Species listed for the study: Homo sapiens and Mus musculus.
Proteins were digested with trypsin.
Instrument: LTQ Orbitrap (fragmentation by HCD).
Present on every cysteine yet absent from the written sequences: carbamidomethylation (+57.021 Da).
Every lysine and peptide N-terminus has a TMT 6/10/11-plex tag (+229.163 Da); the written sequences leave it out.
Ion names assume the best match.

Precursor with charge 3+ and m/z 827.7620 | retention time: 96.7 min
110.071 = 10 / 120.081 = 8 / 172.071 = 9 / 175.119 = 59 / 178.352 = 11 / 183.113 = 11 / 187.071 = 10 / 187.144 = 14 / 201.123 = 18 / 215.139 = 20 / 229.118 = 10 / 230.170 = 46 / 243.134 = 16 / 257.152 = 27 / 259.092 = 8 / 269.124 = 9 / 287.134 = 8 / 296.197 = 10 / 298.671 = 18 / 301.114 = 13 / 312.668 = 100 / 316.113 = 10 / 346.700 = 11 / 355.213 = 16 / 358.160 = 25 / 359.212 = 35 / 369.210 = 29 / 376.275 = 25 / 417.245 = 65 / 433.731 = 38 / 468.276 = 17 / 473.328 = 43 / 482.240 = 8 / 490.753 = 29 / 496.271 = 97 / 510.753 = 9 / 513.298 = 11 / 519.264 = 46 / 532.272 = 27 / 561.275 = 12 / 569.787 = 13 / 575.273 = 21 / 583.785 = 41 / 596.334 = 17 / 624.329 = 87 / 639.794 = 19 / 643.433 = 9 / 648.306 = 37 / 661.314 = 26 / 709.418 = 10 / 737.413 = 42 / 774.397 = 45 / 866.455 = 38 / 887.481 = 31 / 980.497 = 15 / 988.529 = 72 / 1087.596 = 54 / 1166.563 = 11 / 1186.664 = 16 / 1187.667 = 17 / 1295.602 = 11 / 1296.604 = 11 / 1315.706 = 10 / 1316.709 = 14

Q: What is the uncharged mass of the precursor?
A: 2480.264 Da, from (m/z − 1.00728) × 3.

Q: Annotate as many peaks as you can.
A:
y1: 175.119
y3: 417.245
y4: 532.272
y5: 661.314
y6: 774.397
y7: 887.481
y8: 988.529
y9: 1087.596
y10: 1186.664
y11: 1315.706
b1: 359.212
b2: 496.271
b3: 624.329
b3^2: 312.668
b4: 737.413
b4^2: 369.210
b5: 866.455
b5^2: 433.731
b6: 980.497
b6^2: 490.753
b7^2: 519.264
b8: 1166.563
b8^2: 583.785
b9: 1295.602
b9^2: 648.306
y2-NH3: 287.134
b6-NH3^2: 482.240
b7-NH3^2: 510.753
b8-NH3^2: 575.273
b9-NH3^2: 639.794
a2: 468.276
a3: 596.334
a4: 709.418
internal NG: 172.071
internal VT-H2O: 183.113
internal GE: 187.071
internal TL-CO: 187.144
internal VT: 201.123
internal TL: 215.139
internal EV: 229.118
internal LE: 243.134
internal EE: 259.092
internal ENG: 301.114
internal GEE: 316.113
internal EEV: 358.160
imm. H: 110.071
cleaved tag: 230.170
y10 13C: 1187.667
b9 13C: 1296.604
y11 13C: 1316.709

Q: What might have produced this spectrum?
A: EHQLENGEEVVTLLEDLER
Confidence in the match: 99%

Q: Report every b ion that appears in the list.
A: b1, b2, b3, b4, b5, b6, b7, b8 and b9.